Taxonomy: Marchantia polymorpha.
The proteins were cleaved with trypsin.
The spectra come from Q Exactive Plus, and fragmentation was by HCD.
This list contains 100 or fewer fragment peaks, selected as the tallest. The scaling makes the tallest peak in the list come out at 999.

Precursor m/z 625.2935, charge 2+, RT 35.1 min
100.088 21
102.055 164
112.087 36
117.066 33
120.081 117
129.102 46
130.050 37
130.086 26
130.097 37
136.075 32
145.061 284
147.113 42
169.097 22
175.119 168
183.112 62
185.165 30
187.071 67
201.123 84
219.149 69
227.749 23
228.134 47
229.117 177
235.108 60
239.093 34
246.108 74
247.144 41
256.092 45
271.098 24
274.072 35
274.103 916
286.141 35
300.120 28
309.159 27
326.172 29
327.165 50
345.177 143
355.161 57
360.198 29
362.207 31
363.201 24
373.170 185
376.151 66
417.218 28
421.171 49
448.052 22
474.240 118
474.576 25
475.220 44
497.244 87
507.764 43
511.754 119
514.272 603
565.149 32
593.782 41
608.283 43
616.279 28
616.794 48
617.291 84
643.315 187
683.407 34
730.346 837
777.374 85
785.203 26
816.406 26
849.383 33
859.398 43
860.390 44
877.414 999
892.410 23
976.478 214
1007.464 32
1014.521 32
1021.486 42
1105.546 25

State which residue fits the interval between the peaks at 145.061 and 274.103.
For a gap of 129.042, the match is glutamate (E), with residue mass 129.043.

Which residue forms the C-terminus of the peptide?
R, arginine.

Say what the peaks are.
175.119 -> y1+ | 417.218 -> y3+ | 514.272 -> y4+ | 643.315 -> y5+ | 730.346 -> y6+ | 877.414 -> y7+ | 976.478 -> y8+ | 145.061 -> b2+ | 274.103 -> b3+ | 373.170 -> b4+ | 497.244 -> y4-NH3+ | 859.398 -> y7-H2O+ | 860.390 -> y7-NH3+ | 256.092 -> b3-H2O+ | 355.161 -> b4-H2O+ | 117.066 -> a2+ | 246.108 -> a3+ | 345.177 -> a4+ | 187.071 -> int. GE | 201.123 -> int. EV-CO | 219.149 -> int. VF-CO | 229.117 -> int. EV | 235.108 -> int. FS | 247.144 -> int. VF | 286.141 -> int. GEV | 102.055 -> immonium E | 112.087 -> immonium R-NH3 | 120.081 -> immonium F

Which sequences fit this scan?
SGEVFSEPNQR
ID confidence: almost certain, 99%

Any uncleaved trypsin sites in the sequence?
No.

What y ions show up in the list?
y1, y3, y4, y5, y6, y7 and y8.